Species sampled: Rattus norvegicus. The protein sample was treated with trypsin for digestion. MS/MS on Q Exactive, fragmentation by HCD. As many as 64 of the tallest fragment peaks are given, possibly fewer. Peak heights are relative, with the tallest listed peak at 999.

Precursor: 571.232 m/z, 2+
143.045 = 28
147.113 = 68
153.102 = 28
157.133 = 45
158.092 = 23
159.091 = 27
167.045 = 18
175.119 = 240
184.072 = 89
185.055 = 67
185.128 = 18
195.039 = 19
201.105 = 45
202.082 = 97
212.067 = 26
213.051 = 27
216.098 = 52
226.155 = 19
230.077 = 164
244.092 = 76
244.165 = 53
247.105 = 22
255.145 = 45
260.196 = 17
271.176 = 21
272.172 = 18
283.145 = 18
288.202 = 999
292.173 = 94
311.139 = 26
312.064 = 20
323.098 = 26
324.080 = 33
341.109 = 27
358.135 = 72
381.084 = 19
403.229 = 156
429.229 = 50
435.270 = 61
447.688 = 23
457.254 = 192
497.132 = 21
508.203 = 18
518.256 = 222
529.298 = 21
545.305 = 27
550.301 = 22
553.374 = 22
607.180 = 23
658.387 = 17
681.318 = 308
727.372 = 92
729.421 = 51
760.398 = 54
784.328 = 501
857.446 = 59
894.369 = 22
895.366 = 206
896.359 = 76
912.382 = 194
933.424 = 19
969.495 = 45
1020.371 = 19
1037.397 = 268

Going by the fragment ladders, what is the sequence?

For the precursor at m/z 571.232 in charge state 2+, the neutral mass is 1140.449 Da.

The y series is read from the C-terminus and starts from water plus a proton (19.018):
y1 175.119: +156.101 = R
y2 288.202: +113.083 = L/I
y3 403.229: +115.027 = D
y4 518.256: +115.027 = D
y5 681.318: +163.062 = Y
y6 784.328: +103.010 = C
y7 912.382: +128.054 = Q
Last y -> MH+ (whole peptide): 229.07 = a gap that could be D + N

Beginning at a proton (1.007), read the b ions from the N-terminus:
b2 230.077: +229.070 = a gap that could be D + N
b3 358.135: +128.058 = Q

Partial sequence: {229.070}QCYDDLR. Read L as L or I.

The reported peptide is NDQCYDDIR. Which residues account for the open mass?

Gap 229.070 -> ND (229.070)
Its calculated mass is 1140.451 Da, and the precursor gives 1140.449.

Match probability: 0.99
Explained peaks:
175.12 → y1
288.20 → y2
403.23 → y3
518.26 → y4
681.32 → y5
784.33 → y6
912.38 → y7
230.08 → b2
358.14 → b3
158.09 → y1-NH3
271.18 → y2-NH3
894.37 → y7-H2O
895.37 → y7-NH3
447.69 → y7-H2O^2
212.07 → b2-H2O
213.05 → b2-NH3
341.11 → b3-NH3
607.18 → b5-NH3
202.08 → a2
216.10 → DQ-CO internal
244.09 → DQ internal
497.13 → CYDD internal